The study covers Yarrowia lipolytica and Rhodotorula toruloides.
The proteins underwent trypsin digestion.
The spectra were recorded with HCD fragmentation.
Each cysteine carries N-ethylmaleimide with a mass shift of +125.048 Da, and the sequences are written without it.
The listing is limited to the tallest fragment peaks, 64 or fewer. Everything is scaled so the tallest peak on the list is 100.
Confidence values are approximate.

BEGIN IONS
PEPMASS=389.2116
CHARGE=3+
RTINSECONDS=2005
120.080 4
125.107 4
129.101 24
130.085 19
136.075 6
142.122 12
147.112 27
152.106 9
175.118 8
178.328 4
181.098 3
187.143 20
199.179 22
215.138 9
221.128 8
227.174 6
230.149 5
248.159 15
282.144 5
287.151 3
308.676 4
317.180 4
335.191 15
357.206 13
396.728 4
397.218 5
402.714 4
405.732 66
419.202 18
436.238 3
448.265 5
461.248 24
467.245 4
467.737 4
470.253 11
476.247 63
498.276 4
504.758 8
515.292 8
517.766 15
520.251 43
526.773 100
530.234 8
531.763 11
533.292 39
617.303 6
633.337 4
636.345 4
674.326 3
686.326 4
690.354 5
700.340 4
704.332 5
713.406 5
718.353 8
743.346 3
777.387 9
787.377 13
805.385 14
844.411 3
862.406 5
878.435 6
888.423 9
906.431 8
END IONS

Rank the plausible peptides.
LTFRDPTSTK (0.99)

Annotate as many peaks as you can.
526.77 (y9^2); 476.25 (y8^2); 520.25 (internal-TFRD); 533.29 (y5); 147.11 (y1); 129.10 (y1-18); 187.14 (a2); 130.09 (y1-17); 419.20 (internal-FRD); 517.77 (y9-18^2); 248.16 (y2); 335.19 (y3); 215.14 (b2); 230.15 (y2-18); 633.34 (b5); 467.25 (y8-18^2); 120.08 (imm(F)); 402.71 (y7^2); 317.18 (y3-18); 467.74 (y8-17^2); 436.24 (y4)

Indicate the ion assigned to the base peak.
It is y9^2 at m/z 526.773: the last 9 residues (TFRDPTSTK), charge 2+.

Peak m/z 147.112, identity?
At m/z 147.112: y1, corresponding to the last residue (K), charge 1+.